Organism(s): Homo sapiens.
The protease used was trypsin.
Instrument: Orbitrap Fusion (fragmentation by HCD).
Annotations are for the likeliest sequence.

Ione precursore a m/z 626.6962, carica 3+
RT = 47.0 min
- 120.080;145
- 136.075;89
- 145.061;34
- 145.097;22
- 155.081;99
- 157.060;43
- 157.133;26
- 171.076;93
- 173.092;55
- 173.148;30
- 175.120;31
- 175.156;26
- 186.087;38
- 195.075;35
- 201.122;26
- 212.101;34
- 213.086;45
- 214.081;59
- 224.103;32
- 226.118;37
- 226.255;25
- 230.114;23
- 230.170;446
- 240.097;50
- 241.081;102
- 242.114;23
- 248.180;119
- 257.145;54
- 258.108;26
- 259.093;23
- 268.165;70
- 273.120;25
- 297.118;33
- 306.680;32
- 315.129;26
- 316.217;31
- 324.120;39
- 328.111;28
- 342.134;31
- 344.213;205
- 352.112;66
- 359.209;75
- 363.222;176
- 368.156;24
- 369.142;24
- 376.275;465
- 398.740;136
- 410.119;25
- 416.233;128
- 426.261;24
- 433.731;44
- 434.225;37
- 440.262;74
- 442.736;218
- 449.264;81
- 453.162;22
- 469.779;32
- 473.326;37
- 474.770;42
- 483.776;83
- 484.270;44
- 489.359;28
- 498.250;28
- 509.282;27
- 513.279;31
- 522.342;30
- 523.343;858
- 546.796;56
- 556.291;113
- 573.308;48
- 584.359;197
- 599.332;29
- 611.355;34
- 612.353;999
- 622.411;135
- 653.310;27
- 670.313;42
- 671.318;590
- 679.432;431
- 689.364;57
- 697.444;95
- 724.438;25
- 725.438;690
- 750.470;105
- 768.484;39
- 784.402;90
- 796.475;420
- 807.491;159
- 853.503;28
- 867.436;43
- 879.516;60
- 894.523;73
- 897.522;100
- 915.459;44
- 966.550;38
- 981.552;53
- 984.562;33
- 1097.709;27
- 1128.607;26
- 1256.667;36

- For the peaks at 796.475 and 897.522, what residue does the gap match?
  The residue mass of threonine (T) is 101.048, which matches the gap of 101.047.

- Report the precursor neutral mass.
  Multiplying (m/z − 1.00728) by 3 gives a neutral mass of 1877.067 Da.

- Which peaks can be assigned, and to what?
  376.275 -> y1 +K[TMT6plex], 523.343 -> y2 +F, 622.411 -> y3 +V, 679.432 -> y4 +G, 750.470 -> y5 +A, 807.491 -> y6 +G, 894.523 -> y7 +S, 981.552 -> y8 +S, 359.209 -> b1 +[TMT6plex]-E, 416.233 -> b2 +G, 612.353 -> b4 +PV, 725.438 -> b5 +L, 796.475 -> b6 +A, 897.522 -> b7 +T, 984.562 -> b8 +S, 1128.607 -> b10 +SG, 1256.667 -> b12 +AG, 879.516 -> b7-H2O, 966.550 -> b8-H2O, 584.359 -> a4, 697.444 -> a5, 768.484 -> a6, 145.061 -> internal SG, 145.097 -> internal AT-CO, 155.081 -> internal GP, 173.092 -> internal AT, 186.087 -> internal GAG, 273.120 -> internal SGAG, 120.080 -> immonium F, 230.170 -> whole tag

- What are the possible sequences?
  [TMT6plex]-EGPVLATSSGAGVFK[TMT6plex] [0.99]

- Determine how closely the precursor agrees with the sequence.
  theoretical_mz=626.6961; error=+0.2 ppm.

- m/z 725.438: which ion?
  At m/z 725.438: b5, corresponding to the first 5 residues (EGPVL), charge 1+.